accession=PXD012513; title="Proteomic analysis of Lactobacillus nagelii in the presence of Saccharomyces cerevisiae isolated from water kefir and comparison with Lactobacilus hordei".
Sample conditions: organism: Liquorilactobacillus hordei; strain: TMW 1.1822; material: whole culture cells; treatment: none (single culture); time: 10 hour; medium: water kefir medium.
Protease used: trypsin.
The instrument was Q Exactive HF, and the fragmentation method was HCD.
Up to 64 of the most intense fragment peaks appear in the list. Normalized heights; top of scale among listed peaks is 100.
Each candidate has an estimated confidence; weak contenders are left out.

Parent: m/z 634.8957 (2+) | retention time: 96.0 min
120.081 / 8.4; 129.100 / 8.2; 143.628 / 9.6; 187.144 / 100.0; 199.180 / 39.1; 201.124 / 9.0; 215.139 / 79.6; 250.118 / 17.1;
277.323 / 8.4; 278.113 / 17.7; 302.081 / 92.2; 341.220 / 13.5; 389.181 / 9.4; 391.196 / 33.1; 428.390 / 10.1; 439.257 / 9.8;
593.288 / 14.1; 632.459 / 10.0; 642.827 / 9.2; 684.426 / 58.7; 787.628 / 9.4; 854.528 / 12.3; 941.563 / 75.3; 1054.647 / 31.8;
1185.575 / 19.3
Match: TLISGIPVEIVK (90%)
Modifications: none
Chemical formula: C59H105N13O17
Monoisotopic mass: 1267.7751 Da
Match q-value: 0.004
Organism: Liquorilactobacillus hordei
Precursor neutral mass: 1267.777 Da
Stretches of unproven order: T1-L2, G5-I6, P7-K12
What each peak is: {"129.100": "y1-H2O", "187.144": "a2", "201.124": "internal IS", "215.139": "b2", "439.257": "internal IPVE", "684.426": "y6", "854.528": "y8", "941.563": "y9", "1054.647": "y10"}